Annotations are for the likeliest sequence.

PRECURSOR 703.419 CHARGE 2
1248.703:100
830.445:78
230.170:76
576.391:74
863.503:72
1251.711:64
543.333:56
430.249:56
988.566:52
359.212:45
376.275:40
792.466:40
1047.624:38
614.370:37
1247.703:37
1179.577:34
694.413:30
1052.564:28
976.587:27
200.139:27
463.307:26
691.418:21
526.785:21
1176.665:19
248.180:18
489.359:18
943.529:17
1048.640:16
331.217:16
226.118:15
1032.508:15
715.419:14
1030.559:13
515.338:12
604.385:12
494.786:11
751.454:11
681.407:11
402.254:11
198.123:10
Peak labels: 230.170 whole tag | 331.217 a1+ | 359.212 b1+ | 376.275 y1+ | 402.254 a2+ | 430.249 b2+ | 463.307 y2+ | 515.338 a3+ | 543.333 b3+ | 576.391 y3+ | 614.370 b4+ | 691.418 y4+ | 694.413 precursor-H2O++ | 715.419 b5+ | 792.466 y5+ | 830.445 b6+ | 863.503 y6+ | 943.529 b7+ | 976.587 y7+ | 1030.559 b8+ | 1047.624 y8+
Possible identities:
#1 [TMT6plex]-EAIATDLSK[TMT6plex] - 0.99
Modifications: a TMT 6/10/11-plex tag on the N-terminus and a TMT 6/10/11-plex tag on K9 | Elemental formula: C56[13C]8H110N12[15N]2O20 | Calculated mass: 1404.8230 Da | Explained intensity: 61% | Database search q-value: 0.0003 | Protein: Putative acetoacetyl-CoA protein (CTHT_0029310, G0S843) | Location: 596-604 | Species: Chaetomium thermophilum | Residues whose order the peaks leave open: none

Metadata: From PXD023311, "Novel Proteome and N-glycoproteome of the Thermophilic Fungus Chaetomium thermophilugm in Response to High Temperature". Biological source: Thermochaetoides thermophila. Conditions of this sample: strain: CGMCC 3.17990; material: mycelium; medium: CCM medium; time: 3 days growth; temperature: 30, 50 and 55 °C mixed in one TMT set; fraction: 13. enzyme=trypsin. MS2 spectra: HCD, acquired on Q Exactive Plus.